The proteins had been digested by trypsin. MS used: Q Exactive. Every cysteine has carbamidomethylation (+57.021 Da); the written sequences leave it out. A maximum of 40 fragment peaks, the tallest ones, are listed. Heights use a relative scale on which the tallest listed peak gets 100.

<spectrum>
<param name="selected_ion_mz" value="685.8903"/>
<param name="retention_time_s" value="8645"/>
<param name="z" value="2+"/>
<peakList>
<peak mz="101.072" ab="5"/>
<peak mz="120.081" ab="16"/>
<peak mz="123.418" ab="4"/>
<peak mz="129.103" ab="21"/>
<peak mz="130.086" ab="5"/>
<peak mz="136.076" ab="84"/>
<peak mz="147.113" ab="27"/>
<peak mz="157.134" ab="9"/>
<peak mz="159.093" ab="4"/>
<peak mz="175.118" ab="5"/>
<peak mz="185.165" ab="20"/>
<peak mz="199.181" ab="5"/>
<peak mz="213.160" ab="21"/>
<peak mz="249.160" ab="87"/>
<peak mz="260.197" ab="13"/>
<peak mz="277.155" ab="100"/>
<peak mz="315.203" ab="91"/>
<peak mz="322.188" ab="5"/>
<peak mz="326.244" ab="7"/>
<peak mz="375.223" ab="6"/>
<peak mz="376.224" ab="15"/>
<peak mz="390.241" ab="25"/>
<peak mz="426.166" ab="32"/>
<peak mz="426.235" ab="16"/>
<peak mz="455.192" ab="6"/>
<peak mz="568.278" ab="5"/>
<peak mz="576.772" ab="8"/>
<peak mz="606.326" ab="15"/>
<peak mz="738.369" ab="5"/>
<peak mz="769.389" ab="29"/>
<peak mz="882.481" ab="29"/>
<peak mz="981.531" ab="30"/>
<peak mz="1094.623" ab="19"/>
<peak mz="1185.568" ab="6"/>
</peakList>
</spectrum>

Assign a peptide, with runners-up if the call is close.
YLIVLYYQPAK
Assignment confidence: 0.99

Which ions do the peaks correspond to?
147.113: y1; 315.203: y3; 606.326: y5; 769.389: y6; 882.481: y7; 981.531: y8; 1094.623: y9; 277.155: b2; 390.241: b3; 129.103: y1-H2O; 130.086: y1-NH3; 426.235: y4-NH3; 249.160: a2; 185.165: internal IV-CO; 213.160: internal IV; 326.244: internal LIV; 376.224: internal VLY; 455.192: internal YYQ; 568.278: internal LYYQ; 101.072: imm. Q; 136.076: imm. Y

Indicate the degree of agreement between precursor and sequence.
Referenced to the computed m/z of 685.8896, the error is +1.1 ppm.

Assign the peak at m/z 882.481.
That peak, m/z 882.481, is y7: the last 7 residues (LYYQPAK), charge 1+.

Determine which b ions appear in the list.
b2 and b3.